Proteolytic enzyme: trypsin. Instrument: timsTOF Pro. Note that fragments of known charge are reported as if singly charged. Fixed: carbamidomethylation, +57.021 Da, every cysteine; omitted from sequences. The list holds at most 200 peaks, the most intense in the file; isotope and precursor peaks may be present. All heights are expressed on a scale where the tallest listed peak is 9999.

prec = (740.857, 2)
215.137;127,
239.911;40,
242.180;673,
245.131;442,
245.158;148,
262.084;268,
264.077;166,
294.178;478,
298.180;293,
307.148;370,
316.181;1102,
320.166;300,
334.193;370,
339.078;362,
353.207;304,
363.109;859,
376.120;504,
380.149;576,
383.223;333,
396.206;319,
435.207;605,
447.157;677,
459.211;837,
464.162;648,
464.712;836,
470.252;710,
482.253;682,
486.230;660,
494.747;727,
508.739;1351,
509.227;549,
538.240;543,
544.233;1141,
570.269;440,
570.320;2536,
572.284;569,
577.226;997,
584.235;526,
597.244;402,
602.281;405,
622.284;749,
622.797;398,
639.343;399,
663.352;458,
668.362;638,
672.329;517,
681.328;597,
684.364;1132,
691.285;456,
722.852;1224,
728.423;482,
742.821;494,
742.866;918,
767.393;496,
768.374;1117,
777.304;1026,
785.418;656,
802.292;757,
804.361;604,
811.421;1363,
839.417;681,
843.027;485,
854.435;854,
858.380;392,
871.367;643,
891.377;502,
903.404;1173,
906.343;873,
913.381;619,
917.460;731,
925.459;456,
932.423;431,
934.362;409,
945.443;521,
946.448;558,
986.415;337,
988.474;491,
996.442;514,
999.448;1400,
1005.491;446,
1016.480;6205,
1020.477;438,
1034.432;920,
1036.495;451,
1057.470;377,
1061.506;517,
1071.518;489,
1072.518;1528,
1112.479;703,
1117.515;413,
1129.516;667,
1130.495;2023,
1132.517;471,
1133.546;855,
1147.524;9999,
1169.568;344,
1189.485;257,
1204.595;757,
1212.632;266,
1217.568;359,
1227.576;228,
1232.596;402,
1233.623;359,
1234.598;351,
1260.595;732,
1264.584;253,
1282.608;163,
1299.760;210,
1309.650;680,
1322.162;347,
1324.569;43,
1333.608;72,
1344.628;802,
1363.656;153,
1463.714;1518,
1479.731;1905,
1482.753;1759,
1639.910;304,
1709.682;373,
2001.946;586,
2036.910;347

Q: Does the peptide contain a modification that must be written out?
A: No, nothing to report.

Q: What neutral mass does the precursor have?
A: 1479.699 Da, from (m/z − 1.00728) × 2.

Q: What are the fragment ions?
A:
b10 1147.524
b9 1016.480
b5 570.320
b10-NH3 1130.495
b9-NH3 999.448
b9^2 508.739
b6 684.364
b7-NH3 768.374
y3-H2O 316.181
b8-NH3^2 464.712
b12-NH3 1344.628
b11-NH3^2 622.284
b11 1260.595
b10-H2O 1129.516
b7 785.418
int(TCAM) 464.162
b12^2 681.328
b8 isotope 946.448
b8 945.443
b12-H2O^2 672.329
b7-H2O 767.393
y3 334.193

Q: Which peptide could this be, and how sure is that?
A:
1. LKEAQNTCAMLTT | 0.99